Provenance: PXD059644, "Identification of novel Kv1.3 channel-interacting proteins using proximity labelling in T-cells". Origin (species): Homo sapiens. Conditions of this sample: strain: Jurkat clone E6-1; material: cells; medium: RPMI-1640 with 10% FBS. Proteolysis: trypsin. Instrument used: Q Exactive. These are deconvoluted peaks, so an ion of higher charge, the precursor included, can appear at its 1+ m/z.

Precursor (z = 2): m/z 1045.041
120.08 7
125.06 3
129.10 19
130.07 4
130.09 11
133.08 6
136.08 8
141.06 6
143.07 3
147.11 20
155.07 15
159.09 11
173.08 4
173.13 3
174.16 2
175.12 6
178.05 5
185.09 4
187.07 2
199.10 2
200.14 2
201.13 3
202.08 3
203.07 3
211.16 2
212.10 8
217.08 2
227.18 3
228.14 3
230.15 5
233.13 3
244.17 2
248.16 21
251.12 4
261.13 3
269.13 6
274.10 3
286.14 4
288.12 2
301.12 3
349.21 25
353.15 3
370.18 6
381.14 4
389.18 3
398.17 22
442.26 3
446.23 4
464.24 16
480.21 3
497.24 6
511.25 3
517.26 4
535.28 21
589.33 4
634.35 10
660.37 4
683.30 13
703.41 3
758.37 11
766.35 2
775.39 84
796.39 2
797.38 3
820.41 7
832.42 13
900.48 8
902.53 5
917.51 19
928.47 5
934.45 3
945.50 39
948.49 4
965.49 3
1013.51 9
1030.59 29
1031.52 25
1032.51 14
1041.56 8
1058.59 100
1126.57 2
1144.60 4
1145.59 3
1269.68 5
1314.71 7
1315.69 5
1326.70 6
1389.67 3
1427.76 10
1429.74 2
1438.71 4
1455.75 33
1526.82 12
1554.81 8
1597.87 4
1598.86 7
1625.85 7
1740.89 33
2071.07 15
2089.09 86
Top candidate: RVWFADGILPNGEVADTTK
Chance of being right: 99%
Formula: C94H145N25O29
Calculated mass: 2088.0640 Da
Intensity explained: 76%
Protein match: Zinc finger FYVE domain-containing protein 16 (ZFYVE16, Q7Z3T8)
Location: 869-887
Neutral mass: 2088.067 Da
Order not fixed by the main ion series: R1-W3
Fragment ions: 120.08 = immonium F, 129.10 = y1-H2O+, 130.09 = y1-NH3+, 147.11 = y1+, 159.09 = immonium W, 187.07 = internal-AD, 212.10 = internal-PN, 217.08 = internal-DT, 227.18 = internal-IL, 230.15 = y2-H2O+, 248.16 = y2+, 269.13 = internal-PNG, 286.14 = internal-DGI, 288.12 = internal-ADT, 301.12 = internal-NGE, 349.21 = y3+, 398.17 = internal-PNGE, 442.26 = b3+, 446.23 = y4-H2O+, 464.24 = y4+, 497.24 = internal-PNGEV, 517.26 = y5-H2O+, 535.28 = y5+, 589.33 = b4+, 634.35 = y6+, 660.37 = b5+, 758.37 = b6-NH3+, 775.39 = b6+, 820.41 = y8+, 832.42 = b7+, 917.51 = a8+, 928.47 = b8-NH3+, 934.45 = y9+, 945.50 = b8+, 1030.59 = a9+, 1041.56 = b9-NH3+, 1058.59 = b9+, 1126.57 = y11-H2O+, 1144.60 = y11+, 1269.68 = b11+, 1314.71 = y13+, 1326.70 = b12+, 1427.76 = a13+, 1429.74 = y14+, 1438.71 = b13-NH3+, 1455.75 = b13+, 1526.82 = a14+, 1554.81 = b14+, 1625.85 = b15+, 1740.89 = b16+, 2089.09 = prec+